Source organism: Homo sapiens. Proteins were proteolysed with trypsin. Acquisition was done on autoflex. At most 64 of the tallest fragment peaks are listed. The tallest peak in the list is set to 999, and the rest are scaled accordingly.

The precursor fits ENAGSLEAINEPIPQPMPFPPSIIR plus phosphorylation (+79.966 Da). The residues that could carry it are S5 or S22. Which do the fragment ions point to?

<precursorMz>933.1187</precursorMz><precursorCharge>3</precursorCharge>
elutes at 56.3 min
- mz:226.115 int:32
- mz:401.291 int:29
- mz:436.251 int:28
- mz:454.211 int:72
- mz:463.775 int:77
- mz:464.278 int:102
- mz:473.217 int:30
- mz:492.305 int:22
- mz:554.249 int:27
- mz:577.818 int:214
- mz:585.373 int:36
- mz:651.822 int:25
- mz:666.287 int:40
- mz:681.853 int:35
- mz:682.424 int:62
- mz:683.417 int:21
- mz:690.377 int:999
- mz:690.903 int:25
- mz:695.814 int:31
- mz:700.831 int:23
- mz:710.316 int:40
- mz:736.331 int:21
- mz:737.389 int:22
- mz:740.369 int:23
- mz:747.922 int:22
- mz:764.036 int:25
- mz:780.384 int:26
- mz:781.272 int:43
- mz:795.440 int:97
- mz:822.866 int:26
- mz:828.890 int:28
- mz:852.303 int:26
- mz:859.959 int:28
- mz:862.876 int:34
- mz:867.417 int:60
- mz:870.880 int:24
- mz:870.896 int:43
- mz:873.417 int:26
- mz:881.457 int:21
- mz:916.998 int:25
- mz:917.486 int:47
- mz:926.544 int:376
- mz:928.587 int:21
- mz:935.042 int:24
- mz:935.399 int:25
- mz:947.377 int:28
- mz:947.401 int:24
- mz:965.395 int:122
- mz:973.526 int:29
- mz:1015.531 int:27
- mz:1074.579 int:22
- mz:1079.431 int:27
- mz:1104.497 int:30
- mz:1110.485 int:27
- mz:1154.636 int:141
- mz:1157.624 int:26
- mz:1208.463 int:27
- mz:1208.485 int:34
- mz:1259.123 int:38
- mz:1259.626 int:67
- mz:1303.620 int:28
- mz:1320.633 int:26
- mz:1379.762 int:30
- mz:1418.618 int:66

Agreement with y10^2 at 577.818, y12^2 at 690.377 and y8 at 926.544 is found for S5 but not for S22. Assigned site S5: ENAGS[Phospho]LEAINEPIPQPMPFPPSIIR.

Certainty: near certain
Labelled peaks:
401.291  y3
585.373  y5
682.424  y6
926.544  y8
463.775  y8^2
1154.636  y10
577.818  y10^2
1379.762  y12
690.377  y12^2
795.440  y14^2
859.959  y15^2
916.998  y16^2
973.526  y17^2
781.272  b7
852.303  b8
965.395  b9
1079.431  b10
1208.485  b11
1418.618  b13
681.853  y12-17^2
554.249  b6-98
867.417  b9-98
947.377  b9-18
1110.485  b11-98
1320.633  b13-98
436.251  int PIPQ
454.211  int PQPM
473.217  int PMPF